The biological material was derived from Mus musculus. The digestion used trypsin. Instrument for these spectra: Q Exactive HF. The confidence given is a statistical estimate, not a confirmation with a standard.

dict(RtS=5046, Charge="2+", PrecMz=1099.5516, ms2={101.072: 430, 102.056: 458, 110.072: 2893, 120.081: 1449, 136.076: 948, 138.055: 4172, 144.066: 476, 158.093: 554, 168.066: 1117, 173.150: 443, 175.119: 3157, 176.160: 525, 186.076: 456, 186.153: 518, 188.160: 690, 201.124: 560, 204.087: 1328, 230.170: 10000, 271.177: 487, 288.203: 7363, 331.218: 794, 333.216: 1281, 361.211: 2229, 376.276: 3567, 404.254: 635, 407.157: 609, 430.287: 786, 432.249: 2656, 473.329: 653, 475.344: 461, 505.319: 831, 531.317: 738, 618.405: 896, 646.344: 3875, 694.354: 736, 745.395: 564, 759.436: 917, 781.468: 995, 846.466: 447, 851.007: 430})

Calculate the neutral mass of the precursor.
It comes to 2197.089 Da, via (m/z − 1.00728) × 2.

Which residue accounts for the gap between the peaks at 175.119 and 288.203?
Delta = 113.084; match: leucine or isoleucine (L/I) (residue mass 113.084).

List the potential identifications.
- (+229.16)-MAVDISESEAIESGFDIR (confidence 0.99)

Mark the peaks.
y1	175.119
y2	288.203
y6	694.354
b1	361.211
b2	432.249
b3	531.317
b4	646.344
b6	846.466
y1-NH3	158.093
y2-NH3	271.177
a1	333.216
a2	404.254
int(IS)	201.124
int(SGFD)	407.157
Imm-E	102.056
Imm-F	120.081
intact tag	230.170